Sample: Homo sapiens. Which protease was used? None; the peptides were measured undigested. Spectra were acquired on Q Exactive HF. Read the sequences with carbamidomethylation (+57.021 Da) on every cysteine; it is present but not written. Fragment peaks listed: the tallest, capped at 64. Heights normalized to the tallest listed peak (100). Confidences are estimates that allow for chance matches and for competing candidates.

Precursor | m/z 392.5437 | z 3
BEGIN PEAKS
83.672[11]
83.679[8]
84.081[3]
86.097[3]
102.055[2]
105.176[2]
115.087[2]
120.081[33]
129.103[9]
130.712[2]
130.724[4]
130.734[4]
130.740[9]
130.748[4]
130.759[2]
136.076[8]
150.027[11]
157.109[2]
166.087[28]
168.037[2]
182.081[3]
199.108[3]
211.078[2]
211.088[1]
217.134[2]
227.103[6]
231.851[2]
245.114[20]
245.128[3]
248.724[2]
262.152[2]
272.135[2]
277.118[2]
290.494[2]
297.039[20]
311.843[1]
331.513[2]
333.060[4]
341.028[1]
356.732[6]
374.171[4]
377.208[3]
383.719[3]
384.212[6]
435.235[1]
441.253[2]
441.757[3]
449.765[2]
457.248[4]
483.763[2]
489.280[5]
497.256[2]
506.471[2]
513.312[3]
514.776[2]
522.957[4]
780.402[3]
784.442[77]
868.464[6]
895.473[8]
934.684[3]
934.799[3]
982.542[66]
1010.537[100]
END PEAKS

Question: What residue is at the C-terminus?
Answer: Phenylalanine (F).

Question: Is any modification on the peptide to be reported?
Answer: No reportable modification.

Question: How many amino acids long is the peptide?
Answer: Length: 9 residues.

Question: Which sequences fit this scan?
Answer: RLKDRDPEF - high, 99%

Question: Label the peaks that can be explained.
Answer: 1010.537: b8 | 784.442: b6 | 982.542: a8 | 120.081: immonium F | 166.087: y1 | 227.103: int PE | 384.212: b6-NH3^2+ | 374.171: y3-H2O | 84.081: immonium K-NH3 | 383.719: b6-H2O^2+ | 513.312: b4 | 199.108: int PE-CO | 86.097: immonium L/I | 441.253: b7^2+ | 497.256: b8-NH3^2+ | 277.118: y2-H2O | 272.135: int DR | 102.055: immonium E

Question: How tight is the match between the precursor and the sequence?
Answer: -0.2 ppm, based on a calculated m/z of 392.5438.

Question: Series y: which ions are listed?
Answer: y1.